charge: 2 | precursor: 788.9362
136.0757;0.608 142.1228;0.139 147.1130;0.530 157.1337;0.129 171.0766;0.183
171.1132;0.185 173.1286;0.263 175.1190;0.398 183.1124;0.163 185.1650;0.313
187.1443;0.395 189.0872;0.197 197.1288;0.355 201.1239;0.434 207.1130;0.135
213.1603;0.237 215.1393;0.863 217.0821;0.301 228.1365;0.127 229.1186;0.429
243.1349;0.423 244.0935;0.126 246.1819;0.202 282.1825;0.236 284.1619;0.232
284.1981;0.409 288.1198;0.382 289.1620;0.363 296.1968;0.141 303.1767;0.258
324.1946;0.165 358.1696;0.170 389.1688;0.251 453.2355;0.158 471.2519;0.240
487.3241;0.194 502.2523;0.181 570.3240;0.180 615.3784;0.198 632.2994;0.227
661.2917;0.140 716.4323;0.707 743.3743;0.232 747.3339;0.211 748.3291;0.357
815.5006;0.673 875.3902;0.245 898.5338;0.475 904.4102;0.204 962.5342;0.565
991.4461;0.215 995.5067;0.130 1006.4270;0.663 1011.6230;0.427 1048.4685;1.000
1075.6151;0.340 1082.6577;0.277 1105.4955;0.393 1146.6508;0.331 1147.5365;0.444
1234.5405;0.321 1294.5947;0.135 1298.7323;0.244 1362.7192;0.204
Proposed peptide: ITSEALM(+15.99)VTQQLVK
Conf.: confident
Competing matches: none
Modified residues: oxidation on M7
Chemical formula: C68H121N17O23S
Monoisotopic mass: 1575.8542 Da
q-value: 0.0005
Observed mass: 1575.858 Da
Fragment assignments:
- y1+, 147.11
- a2+, 187.14
- b2-H2O+, 197.13
- b2+, 215.14
- y2+, 246.18
- b3-H2O+, 284.16
- internal-SEA, 288.12
- internal-TQQ, 358.17
- internal-TSEA, 389.17
- y4+, 487.32
- b5+, 502.25
- y5+, 615.38
- y6+, 716.43
- y7+, 815.50
- y8-CH4SO+, 898.53
- y8+, 962.53
- y9-CH4SO+, 1011.62
- y9+, 1075.62
- y10-CH4SO+, 1082.66
- y10+, 1146.65
- y12-CH4SO+, 1298.73
- y12+, 1362.72
Probable co-eluting peptide: GLLFVGSGVSGGEDGAR/2 at m/z 789.40, with b2+ 171.11, y1+ 175.12, b3+ 284.20, y3+ 303.18, y7+ 661.29, y10+ 904.41, y11+ 991.45, y12+ 1048.47, y13+ 1147.54, y14+ 1294.59

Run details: Sample conditions: organism: Pseudodiploria clivosa; material: coral nubbin (tissue with skeleton). Digestion of the proteins employed trypsin. MS instrument: Orbitrap Fusion Lumos.